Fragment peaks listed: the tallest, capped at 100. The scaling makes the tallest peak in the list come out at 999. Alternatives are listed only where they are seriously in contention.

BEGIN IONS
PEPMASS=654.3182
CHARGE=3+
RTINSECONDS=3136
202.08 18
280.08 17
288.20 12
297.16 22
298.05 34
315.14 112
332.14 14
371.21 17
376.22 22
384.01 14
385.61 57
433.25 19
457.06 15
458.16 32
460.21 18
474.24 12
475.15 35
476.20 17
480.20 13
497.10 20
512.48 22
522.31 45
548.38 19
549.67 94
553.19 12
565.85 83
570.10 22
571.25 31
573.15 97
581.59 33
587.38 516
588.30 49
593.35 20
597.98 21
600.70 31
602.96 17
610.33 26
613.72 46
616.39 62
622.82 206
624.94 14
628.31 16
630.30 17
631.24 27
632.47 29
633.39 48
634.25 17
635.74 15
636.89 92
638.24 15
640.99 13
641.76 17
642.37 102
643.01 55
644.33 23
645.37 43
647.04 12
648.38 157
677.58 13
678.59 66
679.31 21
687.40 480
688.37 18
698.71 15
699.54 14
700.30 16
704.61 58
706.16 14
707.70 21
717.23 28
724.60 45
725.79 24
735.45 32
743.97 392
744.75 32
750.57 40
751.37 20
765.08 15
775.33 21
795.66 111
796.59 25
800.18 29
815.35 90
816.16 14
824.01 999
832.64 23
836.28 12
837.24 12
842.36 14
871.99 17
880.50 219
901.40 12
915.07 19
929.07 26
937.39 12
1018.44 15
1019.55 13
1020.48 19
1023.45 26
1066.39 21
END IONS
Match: NSLC[+57.0215]IENSC[+57.0215]IAAHDK[+229.1629]
Probability: 99%
Close rivals: none
Elemental formula: C77[13C]4H134N23[15N]O28S2 | Theoretical neutral mass: 1959.9345 Da | Mass error: -0.9 ppm | Cleavages seen: 8 of 14 | Protein match: Transforming growth factor-beta-induced protein ig-h3 (TGFBI, Q15582) | Location: 470-484 | Stretches of unproven order: N1-S2, C9-D14
Assignments:
mz,ion
297.16,b3-18
315.14,b3
376.22,y1
458.16,b4-17
475.15,b4
522.31,y7^2
549.67,y12^3
565.85,y8^2
571.25,b5-17
587.38,b10-18^2 or y13^3
622.82,y9^2 or b11-18^2
648.38,prec-18^3
687.40,y10^2
717.23,b6
743.97,y11^2
815.35,y12-17^2 or y12-18^2
824.01,y12^2
880.50,y13^2

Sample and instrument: Derived from Homo sapiens. The proteins underwent trypsin digestion. Tandem mass spectra were obtained on Orbitrap Fusion by means of CID fragmentation. The fragment scans are low resolution (about ±0.5 m/z).